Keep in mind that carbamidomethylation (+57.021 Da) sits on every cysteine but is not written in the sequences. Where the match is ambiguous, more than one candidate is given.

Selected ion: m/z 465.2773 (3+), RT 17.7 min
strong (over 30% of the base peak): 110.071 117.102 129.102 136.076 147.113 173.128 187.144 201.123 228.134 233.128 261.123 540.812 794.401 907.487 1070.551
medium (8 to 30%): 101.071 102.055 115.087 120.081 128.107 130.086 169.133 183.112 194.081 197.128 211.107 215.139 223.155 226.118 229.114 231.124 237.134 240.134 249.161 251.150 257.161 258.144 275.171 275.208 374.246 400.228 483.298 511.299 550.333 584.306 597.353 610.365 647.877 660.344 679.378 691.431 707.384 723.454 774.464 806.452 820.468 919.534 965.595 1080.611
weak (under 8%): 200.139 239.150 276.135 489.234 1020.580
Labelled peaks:
147.113,y1 +K
275.171,y2 +Q
511.299,y4 +HV
610.365,y5 +V
723.454,y6 +L
965.595,y9 +GGK
483.298,y9(2+)
1080.611,y10 +D
540.812,y10(2+)
597.353,y11(2+) +L
647.877,y12(2+) +T
201.123,b2 +VT
1020.580,b10
129.102,y1-H2O
130.086,y1-NH3
257.161,y2-H2O
258.144,y2-NH3
183.112,b2-H2O
173.128,a2
101.071,Imm-Q
110.071,Imm-H
Match: VTLDGGKLVHVQK
Confidence: 99%
Other candidates: none
Formula: C62H108N18O18; Calculated monoisotopic mass: 1392.8089 Da; Error: +0.8 ppm; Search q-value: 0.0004; Neutral mass: 1392.810 Da; Specificity: one end was not made by the enzyme

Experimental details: Proteins were subjected to digestion with trypsin. What were the spectra measured on? Orbitrap Exploris 480.